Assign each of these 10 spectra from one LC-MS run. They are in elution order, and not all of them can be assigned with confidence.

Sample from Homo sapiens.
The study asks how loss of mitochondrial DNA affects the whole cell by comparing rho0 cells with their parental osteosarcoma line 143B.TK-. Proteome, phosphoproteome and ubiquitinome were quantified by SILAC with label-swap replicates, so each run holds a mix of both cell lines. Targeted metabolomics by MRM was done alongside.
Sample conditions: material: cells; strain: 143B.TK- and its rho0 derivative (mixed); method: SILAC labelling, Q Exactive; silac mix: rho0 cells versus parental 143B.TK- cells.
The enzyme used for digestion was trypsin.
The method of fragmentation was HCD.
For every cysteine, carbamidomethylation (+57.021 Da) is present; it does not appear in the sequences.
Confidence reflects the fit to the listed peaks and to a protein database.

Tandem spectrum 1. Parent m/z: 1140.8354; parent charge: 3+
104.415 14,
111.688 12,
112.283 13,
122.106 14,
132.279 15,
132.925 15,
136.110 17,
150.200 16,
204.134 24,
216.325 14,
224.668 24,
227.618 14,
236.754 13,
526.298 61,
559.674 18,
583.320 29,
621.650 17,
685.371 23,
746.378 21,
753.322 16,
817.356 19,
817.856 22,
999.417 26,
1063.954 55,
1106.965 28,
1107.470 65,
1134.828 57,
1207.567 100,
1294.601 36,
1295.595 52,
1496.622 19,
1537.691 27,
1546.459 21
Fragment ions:
204.134 y2
526.298 y5
583.320 y6
746.378 y7
753.322 b14^2+
817.356 b15^2+
817.856 b15^2+ isotope
999.417 b18^2+
1063.954 b19^2+
1107.470 b20^2+
1134.828 precursor-H2O^3+
1207.567 y11
1294.601 y12
1295.595 y12 isotope
1496.622 b27^2+
1537.691 y14
Best match: PSYGSGYQSHQGQQQSYNQ(deam)SPYSNYGPPQGK
Est. probability: 0.55
Other contenders: PSYGSGYQSHQGQQQSYN(deam)QSPYSNYGPPQGK 0.20; PSYGSGYQSHQGQQQSYNQSPYSNYGPPQGK selected as M+1 0.15

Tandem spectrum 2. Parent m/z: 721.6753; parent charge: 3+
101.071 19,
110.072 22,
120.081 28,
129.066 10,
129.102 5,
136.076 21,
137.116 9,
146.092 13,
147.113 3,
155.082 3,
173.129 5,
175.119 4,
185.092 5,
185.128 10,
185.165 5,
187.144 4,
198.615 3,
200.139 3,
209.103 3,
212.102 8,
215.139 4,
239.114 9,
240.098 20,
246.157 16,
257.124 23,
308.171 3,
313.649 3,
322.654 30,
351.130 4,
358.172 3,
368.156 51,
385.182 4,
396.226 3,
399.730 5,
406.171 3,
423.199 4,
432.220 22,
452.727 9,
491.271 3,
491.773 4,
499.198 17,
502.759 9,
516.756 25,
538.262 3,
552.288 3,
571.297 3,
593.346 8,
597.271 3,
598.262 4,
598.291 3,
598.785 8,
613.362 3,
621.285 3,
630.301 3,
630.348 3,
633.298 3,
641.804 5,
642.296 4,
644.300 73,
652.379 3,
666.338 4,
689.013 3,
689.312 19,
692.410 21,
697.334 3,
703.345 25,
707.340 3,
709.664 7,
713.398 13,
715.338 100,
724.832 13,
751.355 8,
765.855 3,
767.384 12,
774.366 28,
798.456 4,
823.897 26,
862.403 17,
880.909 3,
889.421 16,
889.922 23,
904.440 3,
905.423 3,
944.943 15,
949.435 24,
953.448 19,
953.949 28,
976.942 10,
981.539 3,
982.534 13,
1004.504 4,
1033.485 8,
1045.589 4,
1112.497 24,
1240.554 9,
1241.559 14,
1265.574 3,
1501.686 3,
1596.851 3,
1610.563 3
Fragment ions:
101.071 a1
110.072 H immonium
120.081 F immonium
136.076 Y immonium
175.119 y1
209.103 int AH
239.114 b2-H2O
240.098 b2-NH3
246.157 y2
257.124 b2
308.171 int VAH
313.649 y6-H2O^2+
322.654 y6^2+
358.172 y7^2+
368.156 b3-NH3
385.182 b3
432.220 y4
452.727 b8-H2O^2+
499.198 b4-NH3
516.756 b9-H2O^2+
598.262 b5-NH3
598.291 b10-H2O^2+
598.785 b10-NH3^2+
641.804 b11-H2O^2+
642.296 b11-NH3^2+
644.300 y6
689.312 y12^2+
697.334 b6-NH3
715.338 y7
724.832 y13^2+
751.355 b13-NH3^2+
765.855 y14-NH3^2+
767.384 b7-H2O
774.366 y14^2+
823.897 y15^2+
862.403 y8
880.909 y16-NH3^2+
889.421 y16^2+
889.922 y16^2+ isotope
904.440 b8-H2O
905.423 b8-NH3
944.943 y17-NH3^2+
949.435 y9
953.448 y17^2+
953.949 y17^2+ isotope
1033.485 b9-NH3
1112.497 y10
1240.554 y11
1241.559 y11 isotope
1501.686 b13-NH3
Best match: QQQMVVAHQYSFAPDGEAR selected as M+1
Est. probability: 0.90
Share of listed intensity explained: 75%

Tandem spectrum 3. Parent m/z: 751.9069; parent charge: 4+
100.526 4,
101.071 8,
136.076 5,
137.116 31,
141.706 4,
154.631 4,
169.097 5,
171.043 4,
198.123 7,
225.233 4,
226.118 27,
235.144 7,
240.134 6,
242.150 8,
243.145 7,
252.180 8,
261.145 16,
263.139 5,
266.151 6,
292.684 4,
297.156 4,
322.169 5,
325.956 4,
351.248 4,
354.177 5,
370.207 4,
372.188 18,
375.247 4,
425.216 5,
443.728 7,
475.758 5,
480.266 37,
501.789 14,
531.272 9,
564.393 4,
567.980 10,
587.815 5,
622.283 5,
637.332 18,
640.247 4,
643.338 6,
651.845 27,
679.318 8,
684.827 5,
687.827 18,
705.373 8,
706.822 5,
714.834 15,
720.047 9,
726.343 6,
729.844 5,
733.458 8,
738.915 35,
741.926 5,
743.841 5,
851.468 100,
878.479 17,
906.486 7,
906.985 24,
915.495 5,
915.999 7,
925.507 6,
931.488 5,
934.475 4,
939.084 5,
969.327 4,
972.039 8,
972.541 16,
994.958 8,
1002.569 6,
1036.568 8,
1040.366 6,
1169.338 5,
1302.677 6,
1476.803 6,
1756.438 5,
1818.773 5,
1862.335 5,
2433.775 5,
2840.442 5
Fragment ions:
101.071 Q immonium
169.097 int PA
226.118 b2-NH3
240.134 int APA
242.150 int QL
243.145 b2
266.151 int PPA
297.156 int PAQ
354.177 b3-H2O
370.207 int QQL
372.188 b3
425.216 int PAQQ
531.272 b10^2+
567.980 y16^3+
587.815 b11^2+
637.332 b6
643.338 b12-NH3^2+
651.845 b12^2+
738.915 y14^2+
851.468 y16^2+
906.486 y17-H2O^2+
906.985 y17-NH3^2+
915.495 y17^2+
915.999 y17^2+ isotope
925.507 y8
972.039 y18^2+
972.541 y18^2+ isotope
1302.677 b12
1476.803 y14
2840.442 b27-NH3
Best match: NKEPPAPAQQLQPQPVAVQGPEPARVEK selected as M+1
Est. probability: 0.90
Share of listed intensity explained: 51%

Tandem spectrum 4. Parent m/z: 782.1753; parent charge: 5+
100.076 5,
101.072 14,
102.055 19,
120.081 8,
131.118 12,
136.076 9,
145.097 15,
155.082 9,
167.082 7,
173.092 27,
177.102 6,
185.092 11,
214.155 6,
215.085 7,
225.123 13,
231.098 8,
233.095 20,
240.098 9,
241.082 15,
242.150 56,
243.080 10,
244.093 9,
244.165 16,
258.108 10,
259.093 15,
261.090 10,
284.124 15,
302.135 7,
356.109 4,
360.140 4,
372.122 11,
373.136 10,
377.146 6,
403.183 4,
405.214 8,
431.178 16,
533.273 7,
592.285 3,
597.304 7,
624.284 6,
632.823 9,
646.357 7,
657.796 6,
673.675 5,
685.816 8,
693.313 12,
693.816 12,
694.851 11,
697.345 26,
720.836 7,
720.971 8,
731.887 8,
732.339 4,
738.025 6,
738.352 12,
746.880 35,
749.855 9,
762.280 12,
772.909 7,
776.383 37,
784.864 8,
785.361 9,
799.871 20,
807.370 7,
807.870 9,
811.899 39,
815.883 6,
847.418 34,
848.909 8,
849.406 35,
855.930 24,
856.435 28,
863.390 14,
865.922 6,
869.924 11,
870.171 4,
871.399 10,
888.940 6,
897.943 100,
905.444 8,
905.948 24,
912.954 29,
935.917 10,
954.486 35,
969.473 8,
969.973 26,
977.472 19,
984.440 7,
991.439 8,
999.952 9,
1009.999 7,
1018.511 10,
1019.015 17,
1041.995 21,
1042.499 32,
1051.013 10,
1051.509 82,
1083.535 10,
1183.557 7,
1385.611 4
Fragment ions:
101.072 Q immonium
102.055 E immonium
136.076 Y immonium
145.097 a2
155.082 b2-H2O
173.092 b2
244.165 y2
284.124 b3-H2O
302.135 b3
360.140 int TEE
373.136 int DQE
403.183 a4
431.178 b4
657.796 b12^2+
693.313 b13^2+
693.816 b13^2+ isotope
694.851 y12^2+
749.855 b14^2+
776.383 y13^2+
807.370 b15^2+
807.870 b15^2+ isotope
811.899 y14^2+
847.418 y15^2+
871.399 b16^2+
888.940 y16-H2O^2+
897.943 y16^2+
935.917 b17^2+
954.486 y17^2+
991.439 b18-NH3^2+
999.952 b18^2+
1009.999 y18-NH3^2+
1018.511 y18^2+
1019.015 y18^2+ isotope
1385.611 b13
Best match: ATEEPEDVRSEAALDQEQITAAYSVEHNQLEAHPK selected as M+1
Est. probability: 0.90
Share of listed intensity explained: 38%

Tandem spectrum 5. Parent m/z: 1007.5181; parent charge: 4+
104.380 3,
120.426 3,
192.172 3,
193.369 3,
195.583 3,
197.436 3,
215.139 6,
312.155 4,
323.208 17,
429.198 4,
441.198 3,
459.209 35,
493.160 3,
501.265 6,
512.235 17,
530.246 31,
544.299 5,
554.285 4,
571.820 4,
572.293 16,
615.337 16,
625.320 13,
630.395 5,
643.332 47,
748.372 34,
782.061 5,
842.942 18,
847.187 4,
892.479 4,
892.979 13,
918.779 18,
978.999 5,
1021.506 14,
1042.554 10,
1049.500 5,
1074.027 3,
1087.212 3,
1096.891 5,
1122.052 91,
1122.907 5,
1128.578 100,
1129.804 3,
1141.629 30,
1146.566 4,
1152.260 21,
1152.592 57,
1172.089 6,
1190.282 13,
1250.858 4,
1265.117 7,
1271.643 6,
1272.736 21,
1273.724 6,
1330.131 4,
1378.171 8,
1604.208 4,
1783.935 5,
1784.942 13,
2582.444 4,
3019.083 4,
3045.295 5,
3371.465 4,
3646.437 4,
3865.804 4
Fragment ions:
215.139 b2
312.155 b3-H2O
323.208 int PPK
429.198 int DELA
441.198 b4-H2O
459.209 b4
501.265 y4
512.235 int PEGEV
544.299 a5
554.285 b5-H2O
572.293 b5
615.337 a6
625.320 b6-H2O
630.395 int PPKPPL
643.332 b6
748.372 y19^3+
842.942 b16^2+
892.479 b17^2+
892.979 b17^2+ isotope
918.779 y24^3+
978.999 y35^4+
1122.052 y19^2+
1128.578 y30^3+
1141.629 b11-H2O
1152.260 y31^3+
1152.592 y31^3+ isotope
1272.736 b12
1783.935 b17
1784.942 b17 isotope
Best match: LTDELAPPKPPLPEGEVPPPRPPPPEEKDEEFPEQK selected as M+1
Est. probability: 0.60
Other contenders: something unlisted 0.40

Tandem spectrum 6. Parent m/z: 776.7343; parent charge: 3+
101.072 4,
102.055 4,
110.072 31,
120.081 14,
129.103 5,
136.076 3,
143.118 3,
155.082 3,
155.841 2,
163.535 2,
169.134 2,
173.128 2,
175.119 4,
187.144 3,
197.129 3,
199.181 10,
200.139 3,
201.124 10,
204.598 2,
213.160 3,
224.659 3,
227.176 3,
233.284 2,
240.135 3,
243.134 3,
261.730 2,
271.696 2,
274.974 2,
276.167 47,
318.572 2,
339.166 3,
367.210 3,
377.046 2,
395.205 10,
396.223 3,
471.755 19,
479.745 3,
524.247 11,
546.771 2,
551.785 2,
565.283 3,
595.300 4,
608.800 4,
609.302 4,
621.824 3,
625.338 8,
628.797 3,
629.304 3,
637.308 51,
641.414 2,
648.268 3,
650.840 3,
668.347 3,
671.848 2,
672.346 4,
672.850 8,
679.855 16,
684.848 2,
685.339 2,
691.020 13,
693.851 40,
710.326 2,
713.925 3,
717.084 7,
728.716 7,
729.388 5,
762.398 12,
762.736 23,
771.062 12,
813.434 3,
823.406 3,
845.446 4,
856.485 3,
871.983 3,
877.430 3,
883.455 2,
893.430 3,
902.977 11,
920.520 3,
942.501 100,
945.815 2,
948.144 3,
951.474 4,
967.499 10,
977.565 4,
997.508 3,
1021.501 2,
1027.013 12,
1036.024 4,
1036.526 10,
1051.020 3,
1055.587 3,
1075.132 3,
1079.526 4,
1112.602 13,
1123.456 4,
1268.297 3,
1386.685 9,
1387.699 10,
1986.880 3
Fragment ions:
101.072 Q immonium
102.055 E immonium
110.072 H immonium
155.082 int PG
175.119 y1
240.135 b2-H2O
276.167 y2
367.210 a3
395.205 b3
396.223 int PGLQ
471.755 y9^2+
524.247 b4
608.800 b9^2+
609.302 b9^2+ isotope
625.338 y12^2+
628.797 b10-NH3^2+
629.304 b10-NH3^2+ isotope
637.308 b10^2+
684.848 b11-H2O^2+
685.339 b11-NH3^2+
691.020 y18^3+
693.851 b11^2+
710.326 b5
728.716 y19^3+
771.062 precursor-NH3^3+
823.406 b6
845.446 y8
902.977 y16^2+
942.501 y9
951.474 b7
967.499 y17^2+
1027.013 b18^2+
1036.024 y18^2+
1055.587 y10
1079.526 b8
1112.602 y11
1386.685 b11
1387.699 b11 isotope
Best match: (carb)-TLHEWLQQHGIPGLQGVDTR
Est. probability: 0.99
Share of listed intensity explained: 65%

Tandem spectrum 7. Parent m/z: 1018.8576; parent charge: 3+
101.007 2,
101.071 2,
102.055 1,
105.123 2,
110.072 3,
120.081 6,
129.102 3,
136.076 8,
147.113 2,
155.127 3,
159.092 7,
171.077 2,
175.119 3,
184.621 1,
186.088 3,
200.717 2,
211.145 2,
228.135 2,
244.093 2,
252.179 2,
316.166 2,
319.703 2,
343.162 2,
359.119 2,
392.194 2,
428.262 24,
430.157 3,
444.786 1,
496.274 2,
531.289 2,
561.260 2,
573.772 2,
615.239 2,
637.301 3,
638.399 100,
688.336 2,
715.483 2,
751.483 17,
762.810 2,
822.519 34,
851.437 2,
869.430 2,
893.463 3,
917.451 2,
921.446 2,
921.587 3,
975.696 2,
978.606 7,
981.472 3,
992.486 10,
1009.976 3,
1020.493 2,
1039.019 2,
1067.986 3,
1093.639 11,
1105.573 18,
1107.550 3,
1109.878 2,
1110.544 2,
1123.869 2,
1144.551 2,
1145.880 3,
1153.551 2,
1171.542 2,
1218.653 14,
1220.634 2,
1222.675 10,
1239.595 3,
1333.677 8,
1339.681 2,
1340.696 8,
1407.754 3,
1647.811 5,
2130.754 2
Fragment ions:
101.071 Q immonium
102.055 E immonium
120.081 F immonium
175.119 y1
186.088 int GQ
211.145 int IP
228.135 int NL
244.093 int DQ
319.703 y6^2+
343.162 int DGVA
359.119 int DQD
428.262 y4
430.157 int DQDA
637.301 b5
638.399 y6
751.483 y7
822.519 y8
921.446 b8
921.587 y9
978.606 y10
981.472 b18^2+
992.486 b9
1093.639 y11
1105.573 b10
1218.653 b11
1222.675 y12
1333.677 b12
1407.754 y14
1647.811 b15
Best match: KMTEFGNLALIDQDAGQEDGVAIPLPGVR
Est. probability: 0.99
Share of listed intensity explained: 73%

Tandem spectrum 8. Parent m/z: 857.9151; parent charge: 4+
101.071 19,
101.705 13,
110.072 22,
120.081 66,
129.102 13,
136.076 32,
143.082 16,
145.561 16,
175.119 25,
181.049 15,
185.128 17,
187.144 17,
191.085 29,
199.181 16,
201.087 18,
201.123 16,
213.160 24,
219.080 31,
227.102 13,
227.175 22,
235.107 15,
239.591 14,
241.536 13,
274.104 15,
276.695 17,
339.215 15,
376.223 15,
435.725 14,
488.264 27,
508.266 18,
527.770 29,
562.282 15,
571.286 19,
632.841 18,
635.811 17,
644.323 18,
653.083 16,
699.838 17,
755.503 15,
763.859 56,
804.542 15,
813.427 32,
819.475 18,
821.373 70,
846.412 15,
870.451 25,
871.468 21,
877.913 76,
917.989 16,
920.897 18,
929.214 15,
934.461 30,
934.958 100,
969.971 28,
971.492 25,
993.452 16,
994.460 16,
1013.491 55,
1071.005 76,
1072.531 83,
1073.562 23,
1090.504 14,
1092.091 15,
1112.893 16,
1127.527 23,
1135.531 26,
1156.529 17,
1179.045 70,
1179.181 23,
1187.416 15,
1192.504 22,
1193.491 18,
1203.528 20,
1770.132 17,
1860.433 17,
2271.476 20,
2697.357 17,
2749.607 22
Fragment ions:
101.071 Q immonium
110.072 H immonium
120.081 F immonium
136.076 Y immonium
175.119 y1
185.128 int AL
191.085 a2
199.181 int LL-CO
219.080 b2
227.102 int PE
227.175 int LL
235.107 int SF
274.104 int DSA
435.725 b8^2+
488.264 b4
508.266 y3
527.770 b10-H2O^2+
571.286 b11-H2O^2+
635.811 b12-NH3^2+
644.323 b12^2+
699.838 y10^2+
763.859 y11^2+
813.427 b7
821.373 y12^2+
870.451 b8
877.913 y13^2+
934.461 y14^2+
934.958 y14^2+ isotope
969.971 y15^2+
971.492 b9
993.452 y7
994.460 y7 isotope
1013.491 y16^2+
1071.005 y17^2+
1072.531 b10
1156.529 y8
Best match: SMLRPEVGTTSQDSALLDQELYNSFHFWR selected as M+1
Est. probability: 0.80
Other contenders: SMLRPEVGTTSQ(deam)DSALLDQELYNSFHFWR 0.10
A deamidated peptide is hard to tell from a heavier isotope of the unmodified one.

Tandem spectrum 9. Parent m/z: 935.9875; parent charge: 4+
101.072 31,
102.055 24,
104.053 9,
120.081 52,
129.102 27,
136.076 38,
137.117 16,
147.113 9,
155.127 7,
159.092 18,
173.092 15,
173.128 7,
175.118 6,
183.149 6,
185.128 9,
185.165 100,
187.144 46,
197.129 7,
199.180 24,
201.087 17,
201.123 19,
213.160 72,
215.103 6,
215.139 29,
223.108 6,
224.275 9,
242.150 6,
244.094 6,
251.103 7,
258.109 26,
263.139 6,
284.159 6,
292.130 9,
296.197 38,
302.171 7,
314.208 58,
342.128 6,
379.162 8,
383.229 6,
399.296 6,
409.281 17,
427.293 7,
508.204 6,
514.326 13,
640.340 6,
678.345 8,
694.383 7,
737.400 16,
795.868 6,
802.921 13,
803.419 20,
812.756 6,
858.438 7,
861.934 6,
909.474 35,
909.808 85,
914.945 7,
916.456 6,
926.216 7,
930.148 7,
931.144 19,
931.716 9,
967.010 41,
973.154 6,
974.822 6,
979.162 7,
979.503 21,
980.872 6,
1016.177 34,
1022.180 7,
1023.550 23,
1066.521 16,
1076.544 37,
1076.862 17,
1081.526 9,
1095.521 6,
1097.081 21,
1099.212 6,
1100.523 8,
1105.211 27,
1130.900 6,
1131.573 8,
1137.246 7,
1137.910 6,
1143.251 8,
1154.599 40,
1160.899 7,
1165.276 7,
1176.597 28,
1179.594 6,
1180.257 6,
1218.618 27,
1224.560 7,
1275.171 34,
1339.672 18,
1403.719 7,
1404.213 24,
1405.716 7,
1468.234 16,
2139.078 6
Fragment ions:
101.072 Q immonium
102.055 E immonium
104.053 M immonium
120.081 F immonium
129.102 y1-H2O
136.076 Y immonium
147.113 y1
185.128 int LA
185.165 a2
187.144 int IT-CO
197.129 int IT-H2O
201.123 y2-NH3
213.160 b2
215.139 int IT
223.108 int SY-CO
242.150 int LQ
244.094 int QD
251.103 int SY
258.109 int QE
284.159 int TLS-H2O
292.130 int YQ
296.197 b3-H2O
302.171 int TLS
314.208 b3
379.162 int SYQ
399.296 a4
409.281 b4-H2O
427.293 b4
508.204 int SYQE
514.326 b5
737.400 y13^2+
802.921 y14^2+
803.419 y14^2+ isotope
812.756 y21^3+
858.438 y15-NH3^2+
967.010 y17^2+
979.162 y25^3+
979.503 y25^3+ isotope
1023.550 y18^2+
1097.081 y19^2+
1105.211 y28^3+
1137.246 b29^3+
1154.599 y20^2+
1176.597 y30^3+
1218.618 y21^2+
1275.171 y22^2+
1403.719 y24^2+
1404.213 y24^2+ isotope
1468.234 y25^2+
Best match: VITLSYQEQELQDFLLSQMSQHQVHAVQQLAK selected as M+1
Est. probability: 0.90
Share of listed intensity explained: 64%

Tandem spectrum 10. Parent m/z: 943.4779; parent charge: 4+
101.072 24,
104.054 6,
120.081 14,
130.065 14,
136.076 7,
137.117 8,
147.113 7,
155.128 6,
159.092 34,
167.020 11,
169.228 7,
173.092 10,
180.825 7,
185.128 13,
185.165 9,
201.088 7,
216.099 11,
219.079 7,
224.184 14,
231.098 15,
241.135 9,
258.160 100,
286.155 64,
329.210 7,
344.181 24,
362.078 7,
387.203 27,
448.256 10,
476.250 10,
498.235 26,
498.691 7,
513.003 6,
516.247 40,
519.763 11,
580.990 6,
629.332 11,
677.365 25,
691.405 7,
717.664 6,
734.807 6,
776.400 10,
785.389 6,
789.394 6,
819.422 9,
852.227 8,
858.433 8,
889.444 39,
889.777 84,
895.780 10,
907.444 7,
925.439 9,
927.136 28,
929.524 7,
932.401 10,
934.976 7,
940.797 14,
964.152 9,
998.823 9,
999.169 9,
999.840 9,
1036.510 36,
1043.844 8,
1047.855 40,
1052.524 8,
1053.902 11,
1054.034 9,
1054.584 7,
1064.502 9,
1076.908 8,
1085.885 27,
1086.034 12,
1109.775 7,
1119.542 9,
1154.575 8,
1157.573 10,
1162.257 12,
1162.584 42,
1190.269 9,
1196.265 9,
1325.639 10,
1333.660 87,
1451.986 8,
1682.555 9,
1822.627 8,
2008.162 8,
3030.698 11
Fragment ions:
101.072 Q immonium
120.081 F immonium
147.113 y1
159.092 W immonium
216.099 int SQ
231.098 int TE
258.160 a2
286.155 b2
344.181 int TEI
387.203 b3
476.250 int IFSQ
498.235 b4-H2O
516.247 b4
629.332 b5
677.365 y6
776.400 b6
889.444 y24^3+
889.777 y24^3+ isotope
927.136 y25^3+
998.823 y27^3+
1036.510 y9
1047.855 y28^3+
1086.034 y19^2+
1162.257 y31^3+
1162.584 y21-NH3^2+
1333.660 y24^2+
Best match: WVTEIFSQIPNNGLPRPNFGHLTDPFDTPAFNK selected as M+1
Est. probability: 0.90
Share of listed intensity explained: 61%